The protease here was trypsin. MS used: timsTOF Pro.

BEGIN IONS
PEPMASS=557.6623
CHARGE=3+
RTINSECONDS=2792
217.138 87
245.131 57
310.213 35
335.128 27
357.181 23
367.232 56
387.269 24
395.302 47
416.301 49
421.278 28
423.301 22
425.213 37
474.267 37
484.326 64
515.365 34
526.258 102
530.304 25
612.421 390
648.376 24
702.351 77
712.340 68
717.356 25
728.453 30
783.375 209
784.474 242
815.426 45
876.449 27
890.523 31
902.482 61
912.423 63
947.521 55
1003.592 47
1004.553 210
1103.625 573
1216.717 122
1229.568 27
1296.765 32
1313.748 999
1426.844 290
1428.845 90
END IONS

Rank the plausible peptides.
1. MILPIVGYGDPVLRK 0.99

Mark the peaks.
416.30: y3
515.37: y4
612.42: y5
784.47: y7
947.52: y8
474.27: y8++
1004.55: y9
1103.63: y10
1216.72: y11
1313.75: y12
1426.84: y13
245.13: b2
648.38: y12-H2O++
217.14: a2
310.21: int(PIV)
367.23: int(PIVG)

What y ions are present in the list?
y3, y4, y5, y7, y8, y9, y10, y11, y12 and y13.

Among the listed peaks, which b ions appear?
b2.

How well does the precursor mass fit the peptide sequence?
We calculate m/z 557.6603, so the error is +3.7 ppm.

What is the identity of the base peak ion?
m/z 1313.748, ion y12, the last 12 residues (PIVGYGDPVLRK), charge 1+.